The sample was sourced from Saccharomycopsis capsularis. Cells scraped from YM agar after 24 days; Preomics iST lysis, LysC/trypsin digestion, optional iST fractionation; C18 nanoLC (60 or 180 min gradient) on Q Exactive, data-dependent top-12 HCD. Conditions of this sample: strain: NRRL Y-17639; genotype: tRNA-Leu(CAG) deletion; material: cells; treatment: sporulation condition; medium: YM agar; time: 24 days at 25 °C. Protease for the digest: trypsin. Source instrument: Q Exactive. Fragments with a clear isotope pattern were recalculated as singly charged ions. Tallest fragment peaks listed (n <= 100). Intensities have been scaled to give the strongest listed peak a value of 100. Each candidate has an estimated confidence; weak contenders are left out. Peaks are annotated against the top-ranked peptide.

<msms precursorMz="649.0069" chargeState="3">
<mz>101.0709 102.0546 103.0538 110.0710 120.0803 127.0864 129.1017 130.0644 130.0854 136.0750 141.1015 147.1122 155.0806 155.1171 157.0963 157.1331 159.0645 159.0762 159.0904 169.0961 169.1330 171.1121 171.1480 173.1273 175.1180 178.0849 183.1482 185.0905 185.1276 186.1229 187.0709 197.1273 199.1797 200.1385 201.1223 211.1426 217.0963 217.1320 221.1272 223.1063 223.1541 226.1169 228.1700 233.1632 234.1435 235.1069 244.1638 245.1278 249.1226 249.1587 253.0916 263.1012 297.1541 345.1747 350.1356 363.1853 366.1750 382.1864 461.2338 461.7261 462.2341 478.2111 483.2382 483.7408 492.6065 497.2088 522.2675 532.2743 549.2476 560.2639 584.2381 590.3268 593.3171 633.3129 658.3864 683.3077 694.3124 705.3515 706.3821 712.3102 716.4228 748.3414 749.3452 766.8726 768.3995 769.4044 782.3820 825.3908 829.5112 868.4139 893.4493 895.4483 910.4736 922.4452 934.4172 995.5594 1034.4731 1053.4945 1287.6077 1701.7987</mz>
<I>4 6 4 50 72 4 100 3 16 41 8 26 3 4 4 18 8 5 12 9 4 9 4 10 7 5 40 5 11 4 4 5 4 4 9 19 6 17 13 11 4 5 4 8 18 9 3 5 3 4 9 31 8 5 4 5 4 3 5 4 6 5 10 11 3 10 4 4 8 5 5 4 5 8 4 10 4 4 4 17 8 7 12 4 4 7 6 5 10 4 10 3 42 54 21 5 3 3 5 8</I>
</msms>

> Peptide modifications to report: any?
No, none.

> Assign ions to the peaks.
147.1122 is y1 +K, 234.1435 is y2 +S, 363.1853 is y3 +E, 478.2111 is y4 +D, 549.2476 is y5 +A, 712.3102 is y6 +Y, 825.3908 is y7 +L, 922.4452 is y8 +P, 461.7261 is y8^2+, 1287.6077 is y11 +HDI, 228.1700 is b2 +KV, 658.3864 is b6, 910.4736 is b8 +HD, 129.1017 is y1-18, 130.0854 is y1-17, 345.1747 is y3-18, 211.1426 is b2-17, 155.1171 is b3-18^2+, 893.4493 is b8-17, 366.1750 is int. HDI, 382.1864 is int. PFH, 497.2088 is int. PFHD, 560.2639 is int. PLYAD, 102.0546 is imm. E, 110.0710 is imm. H, 120.0803 is imm. F, 136.0750 is imm. Y

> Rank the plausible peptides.
KVVSPFHDIPLYADESK
How sure: 99%
Alternative assignments: none in contention

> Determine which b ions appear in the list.
b2, b6 and b8.

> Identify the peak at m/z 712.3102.
m/z 712.3102, ion y6, the last 6 residues (YADESK), charge 1+.

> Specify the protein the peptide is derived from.
Inorganic pyrophosphatase (DASC09_063420, A0AAV5QVN7, Saccharomycopsis crataegensis), residues 25 to 41.

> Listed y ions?
y1, y2, y3, y4, y5, y6, y7, y8 and y11.